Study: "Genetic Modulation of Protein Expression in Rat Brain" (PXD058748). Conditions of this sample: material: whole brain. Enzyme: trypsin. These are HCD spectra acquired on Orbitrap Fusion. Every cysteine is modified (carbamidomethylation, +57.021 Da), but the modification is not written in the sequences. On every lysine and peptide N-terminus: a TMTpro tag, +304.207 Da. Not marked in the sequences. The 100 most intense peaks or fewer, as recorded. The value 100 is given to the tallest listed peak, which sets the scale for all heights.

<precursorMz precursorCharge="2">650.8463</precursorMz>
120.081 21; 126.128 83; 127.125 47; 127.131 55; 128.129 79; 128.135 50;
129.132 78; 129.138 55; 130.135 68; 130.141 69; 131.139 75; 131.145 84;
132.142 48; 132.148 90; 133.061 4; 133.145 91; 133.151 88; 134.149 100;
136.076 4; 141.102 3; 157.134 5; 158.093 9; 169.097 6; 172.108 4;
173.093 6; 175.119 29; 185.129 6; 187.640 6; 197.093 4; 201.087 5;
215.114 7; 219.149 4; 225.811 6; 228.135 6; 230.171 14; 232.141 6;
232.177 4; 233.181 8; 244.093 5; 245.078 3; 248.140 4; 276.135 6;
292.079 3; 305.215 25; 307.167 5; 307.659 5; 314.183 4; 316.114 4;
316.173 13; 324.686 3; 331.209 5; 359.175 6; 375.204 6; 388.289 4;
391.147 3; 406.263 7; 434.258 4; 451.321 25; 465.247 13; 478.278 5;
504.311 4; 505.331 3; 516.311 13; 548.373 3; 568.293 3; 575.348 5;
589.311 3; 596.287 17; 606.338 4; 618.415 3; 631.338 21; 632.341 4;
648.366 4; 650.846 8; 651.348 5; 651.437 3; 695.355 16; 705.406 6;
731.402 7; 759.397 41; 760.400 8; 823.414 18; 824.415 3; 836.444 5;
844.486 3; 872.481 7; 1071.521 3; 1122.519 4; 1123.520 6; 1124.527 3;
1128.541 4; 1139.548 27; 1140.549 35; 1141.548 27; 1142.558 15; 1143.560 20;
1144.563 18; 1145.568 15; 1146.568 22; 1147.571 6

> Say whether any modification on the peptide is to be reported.
No, nothing to report.

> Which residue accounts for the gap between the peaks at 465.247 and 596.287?
Measured gap 131.040 versus residue mass 131.040: a match to methionine (M).

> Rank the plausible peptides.
CMVQFVGR (firm, 99%)

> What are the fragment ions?
175.119  y1
232.141  y2
331.209  y3
478.278  y4
606.338  y5
705.406  y6
836.444  y7
465.247  b1
596.287  b2
695.355  b3
823.414  b4
158.093  y1-NH3
215.114  y2-NH3
314.183  y3-NH3
589.311  y5-NH3
568.293  a2
650.846  precursor++
359.175  int. MVQ
375.204  int. VQF
120.081  Imm-F
305.215  whole tag
126.128  reporter ion
127.125  reporter ion
127.131  reporter ion
128.129  reporter ion
128.135  reporter ion
129.132  reporter ion
129.138  reporter ion
130.135  reporter ion
130.141  reporter ion
131.139  reporter ion
131.145  reporter ion
132.142  reporter ion
132.148  reporter ion
133.145  reporter ion
133.151  reporter ion
134.149  reporter ion
651.348  precursor++ 13C
824.415  b4 13C

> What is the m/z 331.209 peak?
The ion at m/z 331.209 is y3, corresponding to the last 3 residues (VGR), charge 1+.